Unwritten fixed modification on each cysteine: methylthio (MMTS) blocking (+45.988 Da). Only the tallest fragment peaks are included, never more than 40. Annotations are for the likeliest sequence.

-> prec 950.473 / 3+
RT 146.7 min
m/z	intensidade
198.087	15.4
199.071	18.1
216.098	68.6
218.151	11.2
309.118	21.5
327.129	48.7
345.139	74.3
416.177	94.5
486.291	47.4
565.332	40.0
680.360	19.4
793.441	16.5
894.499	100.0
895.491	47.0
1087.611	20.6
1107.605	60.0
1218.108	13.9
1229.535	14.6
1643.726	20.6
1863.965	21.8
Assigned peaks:
- 198.087: int. SQ-H2O
- 199.071: b2-H2O
- 216.098: int. SQ
- 218.151: y2
- 327.129: b3-H2O
- 345.139: b3
- 416.177: b4
- 565.332: y5
- 680.360: y6
- 793.441: y7
- 894.499: y8
- 1107.605: y10
- 1643.726: b16
Plausible peptides:
* (+42.01)-SSQAFTSVHPNAATSDVNVTIDTFVAK: good
Backbone bonds with an ion: 9 of 26
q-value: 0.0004
Source protein: Translation initiation factor eIF2B subunit beta (GCD7, P32502)
Location: 2-28
Protein's organism: Saccharomyces cerevisiae

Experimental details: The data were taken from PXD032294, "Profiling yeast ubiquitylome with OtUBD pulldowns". The biological source of the sample is Saccharomyces cerevisiae. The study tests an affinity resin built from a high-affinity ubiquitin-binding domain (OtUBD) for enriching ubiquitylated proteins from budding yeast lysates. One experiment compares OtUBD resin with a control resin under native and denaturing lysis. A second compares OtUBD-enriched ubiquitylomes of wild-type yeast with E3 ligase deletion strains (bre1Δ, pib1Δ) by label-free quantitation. The proteins underwent trypsin digestion. Instrument = Q Exactive.